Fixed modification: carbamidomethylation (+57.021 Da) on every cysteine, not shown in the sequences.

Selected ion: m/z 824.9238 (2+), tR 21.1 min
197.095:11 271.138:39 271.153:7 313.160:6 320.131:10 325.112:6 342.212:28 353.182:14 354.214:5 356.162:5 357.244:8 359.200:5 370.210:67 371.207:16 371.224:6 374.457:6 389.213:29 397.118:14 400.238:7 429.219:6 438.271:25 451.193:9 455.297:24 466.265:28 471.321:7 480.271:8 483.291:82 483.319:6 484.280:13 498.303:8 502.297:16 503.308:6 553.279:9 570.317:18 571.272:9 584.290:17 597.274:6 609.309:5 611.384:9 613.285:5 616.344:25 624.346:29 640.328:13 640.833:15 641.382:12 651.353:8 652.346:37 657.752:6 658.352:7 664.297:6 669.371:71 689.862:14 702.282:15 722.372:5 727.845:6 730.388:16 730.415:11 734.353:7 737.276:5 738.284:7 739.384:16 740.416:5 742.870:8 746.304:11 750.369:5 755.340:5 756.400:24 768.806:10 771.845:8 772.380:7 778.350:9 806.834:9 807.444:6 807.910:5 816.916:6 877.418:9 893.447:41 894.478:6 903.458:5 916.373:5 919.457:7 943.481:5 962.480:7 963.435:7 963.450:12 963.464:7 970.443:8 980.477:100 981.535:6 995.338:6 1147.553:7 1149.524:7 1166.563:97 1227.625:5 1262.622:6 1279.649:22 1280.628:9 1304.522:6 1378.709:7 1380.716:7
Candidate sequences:
1. GNVVLWSYNNIQNK, probability 99%
Formula: C74H113N21O22 | Mass error: -2.3 ppm | From protein: Flo11 domain-containing protein (DAPK24_047570, A0AAV5R9B1) | Organism: Pichia kluyveri | Residues whose order the peaks leave open: G1-N2, Q12-K14
Fragment assignments: 980.477 -> y8 | 1166.563 -> y9 | 483.291 -> b5 | 669.371 -> b6 | 370.210 -> b4 | 893.447 -> y7 | 271.138 -> b3 | 652.346 -> b6-NH3 | 389.213 -> y3 | 342.212 -> a4 | 466.265 -> b5-NH3 | 616.344 -> y5 | 455.297 -> a5 | 756.400 -> b7 | 1279.649 -> y10 | 502.297 -> y4 | 730.388 -> y6 | 739.384 -> y12++ | 640.833 -> y10++ isotope | 689.862 -> y11++ | 353.182 -> b4-NH3 | 640.328 -> y10++ | 963.450 -> y8-NH3 | 651.353 -> b6-H2O | 498.303 -> int VVLW | 1147.553 -> b10 | 919.457 -> b8 | 1149.524 -> y9-NH3 | 962.480 -> y8-H2O | 1378.709 -> y11 | 1262.622 -> y10-NH3

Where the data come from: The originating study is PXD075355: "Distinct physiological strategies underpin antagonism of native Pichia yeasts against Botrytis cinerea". Species in the dataset: Pichia kudriavzevii and Pichia kluyveri. The proteins were cleaved with trypsin. The mass spectrometer used for acquisition was timsTOF Pro.